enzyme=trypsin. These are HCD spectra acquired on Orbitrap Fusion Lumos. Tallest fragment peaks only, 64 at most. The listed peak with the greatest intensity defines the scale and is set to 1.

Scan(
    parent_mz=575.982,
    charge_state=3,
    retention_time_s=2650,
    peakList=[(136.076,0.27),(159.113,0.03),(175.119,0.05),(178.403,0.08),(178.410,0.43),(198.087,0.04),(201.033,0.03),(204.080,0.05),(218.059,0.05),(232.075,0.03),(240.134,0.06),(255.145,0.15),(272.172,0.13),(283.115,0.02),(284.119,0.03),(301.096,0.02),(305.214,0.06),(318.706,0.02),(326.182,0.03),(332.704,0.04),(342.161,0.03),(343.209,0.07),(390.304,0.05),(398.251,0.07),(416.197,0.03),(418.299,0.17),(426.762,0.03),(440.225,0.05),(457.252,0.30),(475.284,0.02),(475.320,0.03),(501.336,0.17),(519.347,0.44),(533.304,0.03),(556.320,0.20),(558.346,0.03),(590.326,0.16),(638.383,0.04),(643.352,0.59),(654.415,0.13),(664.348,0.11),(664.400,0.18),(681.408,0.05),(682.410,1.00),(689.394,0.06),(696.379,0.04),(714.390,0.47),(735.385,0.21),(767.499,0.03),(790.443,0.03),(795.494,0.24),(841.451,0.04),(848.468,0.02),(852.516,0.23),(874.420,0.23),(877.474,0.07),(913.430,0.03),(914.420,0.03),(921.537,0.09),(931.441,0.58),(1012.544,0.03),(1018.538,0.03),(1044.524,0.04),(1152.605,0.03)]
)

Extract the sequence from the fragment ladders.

Precursor: m/z 575.982; charge: 3+; neutral mass: 1724.924 Da.

Stepping through the y ions from the C-terminus, beginning from water plus a proton (19.018):
y1 175.119: +156.101 = R
y2 272.172: +97.053 = P
y3 343.209: +71.037 = A
y4 457.252: +114.043 = N
y5 556.320: +99.068 = V
y6 643.352: +87.032 = S
y7 714.390: +71.038 = A
y8 874.420: +160.030 = C(+57.02)
y9 931.441: +57.021 = G
y10 1044.524: +113.083 = L/I
Last y ion to MH+: 681.41 = residues not identified by this step

In the b series, reading runs from the N-terminus and begins at a proton (1.007):
b1 418.299: +417.292 = L/I with the terminal +304.21
b2 519.347: +101.048 = T
b3 682.410: +163.063 = Y
b4 795.494: +113.084 = L/I
b5 852.516: +57.022 = G
b6 1012.544: +160.028 = C(+57.02)

Assigned peptide [TMTpro]-LTYLGC[Carbamidomethyl]ASVNAPR, theoretical mass 1724.920 Da. Telling L from I takes more than these masses.

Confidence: 0.99
Annotated peaks: imm Y (136.076), y1 (175.119), internal-C[Carbamidomethyl]A-CO (204.080), internal-GC[Carbamidomethyl] (218.059), internal-C[Carbamidomethyl]A (232.075), y2-NH3 (255.145), y2 (272.172), intact tag (305.214), y3-NH3 (326.182), y3 (343.209), a1 (390.304), b1 (418.299), y4-NH3 (440.225), y4 (457.252), b2-H2O (501.336), b2 (519.347), y5 (556.320), y6 (643.352), a3 (654.415), b3-H2O (664.400), b3 (682.410), y7-H2O (696.379), y7 (714.390), a4 (767.499), b4 (795.494), b5 (852.516), y8 (874.420), y9-H2O (913.430), y9-NH3 (914.420), y9 (931.441), b6 (1012.544), y10 (1044.524), b8-H2O (1152.605)